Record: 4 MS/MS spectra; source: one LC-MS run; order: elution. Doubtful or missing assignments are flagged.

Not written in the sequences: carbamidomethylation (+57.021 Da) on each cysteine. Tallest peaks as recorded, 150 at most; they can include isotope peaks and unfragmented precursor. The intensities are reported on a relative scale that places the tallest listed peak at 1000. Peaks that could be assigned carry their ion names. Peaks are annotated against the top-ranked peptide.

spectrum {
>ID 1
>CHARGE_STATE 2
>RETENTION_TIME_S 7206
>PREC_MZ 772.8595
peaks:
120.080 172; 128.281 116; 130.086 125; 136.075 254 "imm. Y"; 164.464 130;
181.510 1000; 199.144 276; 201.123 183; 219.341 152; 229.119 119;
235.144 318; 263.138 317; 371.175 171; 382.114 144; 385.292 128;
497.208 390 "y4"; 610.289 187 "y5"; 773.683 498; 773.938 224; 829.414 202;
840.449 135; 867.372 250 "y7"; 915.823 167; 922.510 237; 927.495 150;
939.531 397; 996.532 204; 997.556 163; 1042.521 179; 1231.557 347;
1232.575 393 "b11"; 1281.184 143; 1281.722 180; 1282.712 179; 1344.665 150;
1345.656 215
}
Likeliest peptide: TTYQALPCLPSMY
Est. probability: 75%

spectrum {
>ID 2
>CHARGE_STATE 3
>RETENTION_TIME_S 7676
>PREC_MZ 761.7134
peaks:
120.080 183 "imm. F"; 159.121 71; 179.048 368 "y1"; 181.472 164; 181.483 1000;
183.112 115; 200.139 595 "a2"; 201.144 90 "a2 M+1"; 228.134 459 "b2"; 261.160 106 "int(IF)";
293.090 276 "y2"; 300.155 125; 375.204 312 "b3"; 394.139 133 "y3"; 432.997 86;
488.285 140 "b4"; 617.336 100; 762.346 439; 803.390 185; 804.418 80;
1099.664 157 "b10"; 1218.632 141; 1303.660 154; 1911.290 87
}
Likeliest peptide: NIFLVAATLRPETMFGQTNC
Est. probability: 90%
Bonds covered: 7 of 19

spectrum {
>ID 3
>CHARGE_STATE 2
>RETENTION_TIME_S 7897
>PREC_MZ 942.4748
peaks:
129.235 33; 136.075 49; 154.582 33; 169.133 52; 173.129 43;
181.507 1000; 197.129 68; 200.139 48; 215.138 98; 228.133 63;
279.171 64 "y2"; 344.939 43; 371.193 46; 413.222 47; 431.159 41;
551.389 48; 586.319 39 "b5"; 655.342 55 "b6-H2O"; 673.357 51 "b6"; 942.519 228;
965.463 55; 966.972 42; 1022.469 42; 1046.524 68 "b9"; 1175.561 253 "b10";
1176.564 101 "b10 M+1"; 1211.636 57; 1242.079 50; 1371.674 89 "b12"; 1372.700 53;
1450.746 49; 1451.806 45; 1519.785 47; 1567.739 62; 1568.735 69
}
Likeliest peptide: KQDTISPEFEPVFSLF
Est. probability: 90%
Bonds covered: 6 of 15

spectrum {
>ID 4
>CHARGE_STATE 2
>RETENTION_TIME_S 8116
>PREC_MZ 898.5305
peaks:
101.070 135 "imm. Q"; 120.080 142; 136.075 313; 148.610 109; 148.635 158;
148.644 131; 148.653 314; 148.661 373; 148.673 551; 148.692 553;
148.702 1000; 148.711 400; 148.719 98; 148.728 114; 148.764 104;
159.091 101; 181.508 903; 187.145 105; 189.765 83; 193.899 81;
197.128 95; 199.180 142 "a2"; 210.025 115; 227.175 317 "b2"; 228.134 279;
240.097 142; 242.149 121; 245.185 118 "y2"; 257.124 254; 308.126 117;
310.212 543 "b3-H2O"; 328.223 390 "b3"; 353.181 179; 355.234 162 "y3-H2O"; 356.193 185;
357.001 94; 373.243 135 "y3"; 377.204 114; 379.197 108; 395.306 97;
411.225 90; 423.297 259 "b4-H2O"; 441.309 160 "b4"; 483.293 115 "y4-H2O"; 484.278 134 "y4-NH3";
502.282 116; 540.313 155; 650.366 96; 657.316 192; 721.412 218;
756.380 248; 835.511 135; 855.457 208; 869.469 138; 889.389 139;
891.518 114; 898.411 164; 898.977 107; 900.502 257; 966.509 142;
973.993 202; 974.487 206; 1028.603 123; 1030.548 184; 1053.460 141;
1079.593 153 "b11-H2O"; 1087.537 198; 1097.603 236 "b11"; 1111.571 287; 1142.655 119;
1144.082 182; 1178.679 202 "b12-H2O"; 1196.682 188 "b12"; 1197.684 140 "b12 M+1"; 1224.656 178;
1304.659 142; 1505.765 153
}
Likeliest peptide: ILTIPNTVSSAVVQQLL
Est. probability: 90%
Bonds covered: 7 of 16

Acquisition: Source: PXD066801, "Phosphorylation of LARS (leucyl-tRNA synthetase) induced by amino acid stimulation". The specimen is from Homo sapiens. Experimental condition: strain: HEK293T; material: cells; genotype: overexpression of FLAG-tagged LARS; extract: anti-FLAG affinity purification, in-gel digest of LARS band. Digest: trypsin. The peptides were measured on Orbitrap Eclipse.